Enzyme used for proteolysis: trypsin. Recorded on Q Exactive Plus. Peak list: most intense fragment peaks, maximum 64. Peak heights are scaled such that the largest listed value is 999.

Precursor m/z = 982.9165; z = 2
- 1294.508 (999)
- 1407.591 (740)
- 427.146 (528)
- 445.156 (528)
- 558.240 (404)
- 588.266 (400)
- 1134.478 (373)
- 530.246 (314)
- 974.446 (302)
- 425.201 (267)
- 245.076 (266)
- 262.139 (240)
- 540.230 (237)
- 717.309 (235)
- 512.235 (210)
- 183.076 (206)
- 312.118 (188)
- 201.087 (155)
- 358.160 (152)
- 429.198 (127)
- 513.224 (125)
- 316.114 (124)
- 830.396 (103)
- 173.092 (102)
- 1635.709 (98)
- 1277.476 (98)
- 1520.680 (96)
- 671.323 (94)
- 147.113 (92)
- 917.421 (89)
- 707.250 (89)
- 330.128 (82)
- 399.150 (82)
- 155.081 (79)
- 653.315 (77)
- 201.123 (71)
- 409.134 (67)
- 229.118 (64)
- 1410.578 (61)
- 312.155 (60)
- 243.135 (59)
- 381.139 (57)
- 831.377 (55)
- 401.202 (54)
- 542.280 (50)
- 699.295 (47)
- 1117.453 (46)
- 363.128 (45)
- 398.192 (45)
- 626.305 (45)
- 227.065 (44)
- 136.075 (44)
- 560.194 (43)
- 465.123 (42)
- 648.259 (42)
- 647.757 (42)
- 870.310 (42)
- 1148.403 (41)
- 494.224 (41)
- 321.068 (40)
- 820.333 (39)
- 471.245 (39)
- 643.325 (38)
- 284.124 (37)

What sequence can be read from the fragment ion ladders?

Precursor m/z = 982.9165, charge = 2+, neutral mass = 1963.818 Da.

In the y series, reading runs from the C-terminus and begins at water plus a proton (19.018):
y1 147.113: +128.095 = K
y2 262.139: +115.026 = D
y3 425.201: +163.062 = Y
y4 588.266: +163.065 = Y
y5 717.309: +129.043 = E
y6 830.396: +113.087 = L/I
y7 917.421: +87.025 = S
y8 974.446: +57.025 = G
y9 1134.478: +160.032 = C(+57.02)
y10 1294.508: +160.030 = C(+57.02)
y11 1407.591: +113.083 = L/I
y12 1520.680: +113.089 = L/I
y13 1635.709: +115.029 = D
Taking the last y ion from MH+ leaves 329.12 = an open gap

With a proton (1.007) as the starting point, the b ladder from the N-terminus reads:
b2 201.087: +200.080 = maybe A + E; order not shown
b3 330.128: +129.041 = E
b4 445.156: +115.028 = D
b5 558.240: +113.084 = L/I
b6 671.323: +113.083 = L/I

Sequence with mass gaps: [gap 200.080]EDLLC[Carbamidomethyl]C[Carbamidomethyl]GSLEYYDK. Each L may be isoleucine.

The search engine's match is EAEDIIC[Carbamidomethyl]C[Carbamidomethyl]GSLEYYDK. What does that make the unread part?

200.080 Da is EA, whose residues add up to 200.080.
Total: 1963.818 Da calculated, 1963.818 Da from the precursor.

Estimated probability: 0.99
Explained peaks: immonium Y (136.075); y1 (147.113); a2 (173.092); b2-H2O (183.076); b2 (201.087); internal SL (201.123); internal ED-H2O (227.065); internal DI (229.118); internal LE (243.135); internal ED (245.076); y2 (262.139); b3-H2O (312.118); internal AED (316.114); internal C[Carbamidomethyl]C[Carbamidomethyl] (321.068); b3 (330.128); internal EDI (358.160); y3 (425.201); b4-H2O (427.146); internal AEDI (429.198); b4 (445.156); internal C[Carbamidomethyl]C[Carbamidomethyl]GS (465.123); internal EDII (471.245); a5 (530.246); b5-H2O (540.230); b5 (558.240); y4 (588.266); a6 (643.325); y10(2+) (647.757); y10(2+) M+1 (648.259); b6-H2O (653.315); b6 (671.323); y5-H2O (699.295); y5 (717.309); y6 (830.396); y7 (917.421); y8 (974.446); y9-NH3 (1117.453); y9 (1134.478); y10-NH3 (1277.476); y10 (1294.508); y11 (1407.591); y12 (1520.680); y13 (1635.709)